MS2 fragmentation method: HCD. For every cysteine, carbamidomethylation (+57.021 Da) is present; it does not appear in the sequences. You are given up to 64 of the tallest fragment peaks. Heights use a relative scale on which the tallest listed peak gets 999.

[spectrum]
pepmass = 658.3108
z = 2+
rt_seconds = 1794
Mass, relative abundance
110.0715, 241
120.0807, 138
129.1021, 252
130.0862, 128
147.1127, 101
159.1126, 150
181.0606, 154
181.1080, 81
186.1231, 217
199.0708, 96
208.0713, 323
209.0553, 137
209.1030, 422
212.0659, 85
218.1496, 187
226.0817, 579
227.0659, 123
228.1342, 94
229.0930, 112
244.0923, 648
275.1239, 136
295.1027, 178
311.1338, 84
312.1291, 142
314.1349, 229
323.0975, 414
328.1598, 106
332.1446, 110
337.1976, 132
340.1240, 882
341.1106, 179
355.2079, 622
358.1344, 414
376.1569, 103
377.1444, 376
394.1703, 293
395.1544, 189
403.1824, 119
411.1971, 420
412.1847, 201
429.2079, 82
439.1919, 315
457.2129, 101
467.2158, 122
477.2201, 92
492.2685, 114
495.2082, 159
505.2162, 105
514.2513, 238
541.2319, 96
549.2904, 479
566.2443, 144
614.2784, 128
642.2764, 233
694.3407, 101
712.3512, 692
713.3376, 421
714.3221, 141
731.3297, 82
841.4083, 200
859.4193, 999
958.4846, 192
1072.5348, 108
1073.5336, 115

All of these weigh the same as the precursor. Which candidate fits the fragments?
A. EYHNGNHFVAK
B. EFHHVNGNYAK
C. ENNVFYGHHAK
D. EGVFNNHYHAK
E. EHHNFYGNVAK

ENNVFYGHHAK (C). Per candidate, the matched b and y ions number 2 for A, 2 for B, 11 for C, 3 for D and 2 for E.

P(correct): 99%
Matched peaks: y7 at 859.4193, b3-H2O at 340.1240, y6 at 712.3512, b2 at 244.0923, y3 at 355.2079, b2-H2O at 226.0817, y5 at 549.2904, internal-HA at 209.1030, b3 at 358.1344, b4-H2O at 439.1919, y1-H2O at 129.1021, Imm-H at 110.0715, y8 at 958.4846, y2 at 218.1496, b3-NH3 at 341.1106, internal-YGHH at 495.2082, Imm-F at 120.0807, internal-HH at 275.1239, y3-H2O at 337.1976, y1-NH3 at 130.0862, b2-NH3 at 227.0659, internal-GHHA at 403.1824, y9 isotope at 1073.5336, y4 at 492.2685, internal-NN at 229.0930, internal-GHH at 332.1446, y9 at 1072.5348, internal-NNV at 328.1598, internal-FYGH at 505.2162, y1 at 147.1127, b9-NH3++ at 541.2319, internal-HA-CO at 181.1080